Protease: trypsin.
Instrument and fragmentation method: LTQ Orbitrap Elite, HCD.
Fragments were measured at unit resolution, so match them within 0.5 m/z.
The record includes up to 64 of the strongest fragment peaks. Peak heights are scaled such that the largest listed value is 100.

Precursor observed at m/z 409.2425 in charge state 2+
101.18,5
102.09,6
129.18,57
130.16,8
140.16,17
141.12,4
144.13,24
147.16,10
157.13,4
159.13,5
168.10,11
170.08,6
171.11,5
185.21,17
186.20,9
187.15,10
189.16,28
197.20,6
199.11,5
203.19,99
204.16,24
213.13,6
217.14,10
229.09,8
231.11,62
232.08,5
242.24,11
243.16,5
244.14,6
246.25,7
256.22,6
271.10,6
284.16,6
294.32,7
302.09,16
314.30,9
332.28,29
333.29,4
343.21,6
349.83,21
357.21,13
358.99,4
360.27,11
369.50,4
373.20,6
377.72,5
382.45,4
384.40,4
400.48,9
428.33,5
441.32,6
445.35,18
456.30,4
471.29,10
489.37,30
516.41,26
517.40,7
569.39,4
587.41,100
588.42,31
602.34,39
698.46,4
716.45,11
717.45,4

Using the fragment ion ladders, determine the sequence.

Converting the precursor at m/z 409.2425 (2+) to neutral mass gives 816.470 Da.

The y ladder begins at 19.018 (water plus a proton) and is read from the C-terminus:
y1 147.16: +128.14 = K/Q
y2 204.16: +57.00 = G
y3 332.28: +128.12 = K/Q
y4 445.35: +113.07 = L/I
y5 516.41: +71.06 = A
y6 587.41: +71.00 = A
y7 716.45: +129.04 = E
From the final y ion to the full peptide (MH+): 101.03 = T

b series read N-terminus first; origin at a proton (1.007):
b2 231.11: +230.10 = a gap (could be D + D, or E + T, or M + V, in either order)
b3 302.09: +70.98 = A
b4 373.20: +71.11 = A

TEAAIKGK matches; calculated mass 816.471 Da. The ladders do not distinguish L from I or K from Q.

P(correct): 99%
Fragment assignments:
ion	m/z
y1	147.16
y2	204.16
y3	332.28
y4	445.35
y5	516.41
y6	587.41
y7	716.45
b2	231.11
b3	302.09
b4	373.20
y1-H2O	129.18
y2-NH3	187.15
y3-H2O	314.30
y4-NH3	428.33
y6-H2O	569.39
y7-H2O	698.46
b2-H2O	213.13
b3-H2O	284.16
a2	203.19
precursor-H2O^2+	400.48
y5 13C	517.40
y6 13C	588.42
y7 13C	717.45